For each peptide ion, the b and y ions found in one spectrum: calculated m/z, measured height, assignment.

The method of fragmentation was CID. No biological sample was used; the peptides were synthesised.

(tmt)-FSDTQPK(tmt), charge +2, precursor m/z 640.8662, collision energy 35
905.457|8 "b6"
904.494|21 "y6"
817.462|7 "y5"
808.404|40 "b5"
702.435|71 "y4"
680.345|9 "b4"
601.387|4 "y3"
579.298|100 "b3"
473.328|82 "y2"
464.271|7 "b2"
377.239|13 "b1"
376.276|8 "y1"

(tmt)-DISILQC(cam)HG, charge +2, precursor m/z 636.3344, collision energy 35
1059.571|76 "b7"
927.472|10 "y8"
899.540|100 "b6"
814.388|10 "y7"
771.481|85 "b5"
727.356|6 "y6"
658.397|73 "b4"
614.271|44 "y5"
598.818|55 "b8++"
545.313|32 "b3"
501.187|11 "y4"
464.239|2 "y8++"
458.281|14 "b2"
407.697|1 "y7++"
373.129|25 "y3"
345.197|24 "b1"
213.098|26 "y2"

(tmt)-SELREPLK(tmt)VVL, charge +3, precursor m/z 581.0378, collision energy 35
1026.676|3 "y7"
897.633|17 "y6"
805.506|2 "b10++"
800.581|1 "y5"
755.971|11 "b9++"
712.956|6 "y10++"
706.437|3 "b8++"
687.497|5 "y4"
648.434|100 "y9++"
591.892|6 "y8++"
559.329|7 "b3"
527.808|27 "b7++"
513.842|1 "y7++"
471.266|6 "b6++"
449.320|1 "y6++"
446.245|40 "b2"
422.740|14 "b5++"
358.219|14 "b4++"
344.252|2 "y4++"
317.202|3 "b1"
231.170|1 "y2"

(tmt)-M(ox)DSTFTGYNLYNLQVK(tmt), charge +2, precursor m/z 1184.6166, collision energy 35
1992.957|34 "b15"
1992.028|9 "y15"
1893.889|11 "b14"
1877.001|63 "y14"
1789.969|14 "y13"
1765.830|14 "b13"
1688.921|29 "y12"
1652.746|14 "b12"
1541.853|66 "y11"
1538.703|20 "b11"
1440.805|86 "y10"
1383.783|34 "y9"
1375.640|29 "b10"
1262.556|26 "b9"
1220.720|83 "y8"
1148.513|37 "b8"
1106.677|74 "y7"
996.517|6 "y15++"
993.593|97 "y6"
985.450|17 "b7"
928.428|23 "b6"
895.488|6 "y13++"
844.964|3 "y12++"
830.530|100 "y5"
827.381|31 "b5"
771.430|9 "y11++"
716.487|54 "y4"
680.312|14 "b4"
603.403|74 "y3"
579.265|9 "b3"
492.233|34 "b2"
475.344|71 "y2"
377.206|20 "b1"
376.276|83 "y1"

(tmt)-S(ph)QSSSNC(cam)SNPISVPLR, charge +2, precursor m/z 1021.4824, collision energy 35
1867.846|7 "b15"
1657.709|13 "b13"
1645.796|23 "y15"
1558.641|2 "b12"
1517.738|19 "y14"
1471.609|21 "b11"
1430.706|24 "y13"
1358.525|1 "b10"
1343.674|29 "y12"
1261.472|47 "b9"
1256.642|21 "y11"
1147.429|2 "b8"
1142.599|25 "y10"
1060.397|6 "b7"
982.568|27 "y9"
900.366|13 "b6"
895.536|24 "y8"
823.402|1 "y15++"
786.323|5 "b5"
781.493|100 "y7"
759.372|1 "y14++"
699.291|1 "b4"
684.440|4 "y6"
612.259|2 "b3"
571.356|44 "y5"
525.227|3 "b2"
484.324|23 "y4"
397.169|12 "b1"
385.256|78 "y3"

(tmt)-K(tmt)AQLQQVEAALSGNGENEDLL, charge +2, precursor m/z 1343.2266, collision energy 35
1954.112|1 "b15"
1897.091|6 "b14"
1783.048|4 "b13"
1726.026|17 "b12"
1638.994|52 "b11"
1530.728|1 "y15"
1525.910|54 "b10"
1454.873|42 "b9"
1431.660|3 "y14"
1383.836|47 "b8"
1302.617|3 "y13"
1277.679|10 "b20++"
1254.793|43 "b7"
1231.580|4 "y12"
1221.137|100 "b19++"
1163.624|10 "b18++"
1160.543|7 "y11"
1155.725|41 "b6"
1099.103|7 "b17++"
1047.459|8 "y10"
1042.081|12 "b16++"
1027.666|25 "b5"
977.560|3 "b15++"
960.427|4 "y9"
949.049|6 "b14++"
899.608|20 "b4"
892.028|1 "b13++"
863.517|5 "b12++"
820.001|5 "b11++"
789.362|1 "y7"
786.524|18 "b3"
763.459|22 "b10++"
658.465|8 "b2"
587.428|11 "b1"